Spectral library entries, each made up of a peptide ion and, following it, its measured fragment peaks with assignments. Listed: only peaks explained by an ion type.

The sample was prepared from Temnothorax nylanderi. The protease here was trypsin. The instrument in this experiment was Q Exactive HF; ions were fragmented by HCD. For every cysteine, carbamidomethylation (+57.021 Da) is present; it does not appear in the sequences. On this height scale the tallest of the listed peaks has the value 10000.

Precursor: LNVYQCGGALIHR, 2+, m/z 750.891
175.119	2241 <y1>
186.124	771 <internal-NV-CO>
200.140	685 <a2>
211.108	1034 <b2-NH3>
214.119	614 <internal-NV>
228.135	10000 <b2>
292.130	778 <internal-YQ>
312.178	1798 <y2>
327.203	2871 <b3>
377.183	343 <internal-NVY>
425.265	948 <y3>
497.753	839 <y9-NH3²⁺>
506.261	349 <y9²⁺>
538.345	479 <y4>
587.794	580 <y10²⁺>
609.381	380 <y5>
666.406	874 <y6>
723.426	3147 <y7>
866.433	537 <y8-NH3>
883.458	6597 <y8>
994.494	1440 <y9-NH3>
1011.516	5117 <y9>
1157.555	605 <y10-NH3>
1174.582	5073 <y10>
1273.652	922 <y11>
Reliability: near certain

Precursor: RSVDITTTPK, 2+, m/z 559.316
129.102	2641 <y1-H2O>
130.086	723 <y1-NH3>
147.112	2307 <y1>
226.156	2047 <y2-H2O>
244.165	10000 <y2>
345.214	541 <y3>
458.235	2357 <b4>
571.320	879 <b5>
672.371	761 <b6>
745.421	630 <a7>
755.402	1053 <b7-H2O>
773.418	1284 <b7>
846.467	3866 <a8>
856.454	1304 <b8-H2O>
857.442	738 <b8-NH3>
874.464	4252 <b8>
Reliability: near certain